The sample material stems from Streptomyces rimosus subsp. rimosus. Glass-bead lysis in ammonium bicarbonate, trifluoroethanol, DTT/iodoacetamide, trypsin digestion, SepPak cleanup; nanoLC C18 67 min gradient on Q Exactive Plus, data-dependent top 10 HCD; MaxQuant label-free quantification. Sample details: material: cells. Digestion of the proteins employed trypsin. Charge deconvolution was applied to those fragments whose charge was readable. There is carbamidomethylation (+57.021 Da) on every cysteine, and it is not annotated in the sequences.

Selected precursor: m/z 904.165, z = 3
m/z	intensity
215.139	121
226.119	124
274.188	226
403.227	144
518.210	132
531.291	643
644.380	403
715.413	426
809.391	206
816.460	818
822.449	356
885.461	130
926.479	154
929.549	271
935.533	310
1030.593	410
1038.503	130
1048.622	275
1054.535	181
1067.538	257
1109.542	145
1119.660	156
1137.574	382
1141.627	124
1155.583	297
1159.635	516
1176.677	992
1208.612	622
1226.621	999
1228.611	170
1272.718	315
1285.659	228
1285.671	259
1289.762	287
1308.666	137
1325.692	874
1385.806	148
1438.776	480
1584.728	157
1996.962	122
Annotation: y2 +VR 274.188, y3 +E 403.227, y5 +GA 531.291, y6 +L 644.380, y7 +A 715.413, y8 +T 816.460, y9 +L 929.549, y10 +T 1030.593, y11 +E 1159.635, y12 +I 1272.718, y13 +L 1385.806, b9 926.479, b10 +Q 1054.535, b11 +T 1155.583, b12 +A 1226.621, b13 +V 1325.692, b14 +L 1438.776, y11-H2O 1141.627, b11-H2O 1137.574, b12-H2O 1208.612, b13-NH3 1308.666, int. TL 215.139
First choice: VTGSLHMTVQTAVLIETLTALGAEVR - 0.99
Formula: C118H204N32O38S; Backbone bonds with an ion: 15 of 25; Source protein: Adenosylhomocysteinase (ahcY, A0ABY3Z5Q4); Residues the ladder does not order: V1-V9, G22-A23, V25-R26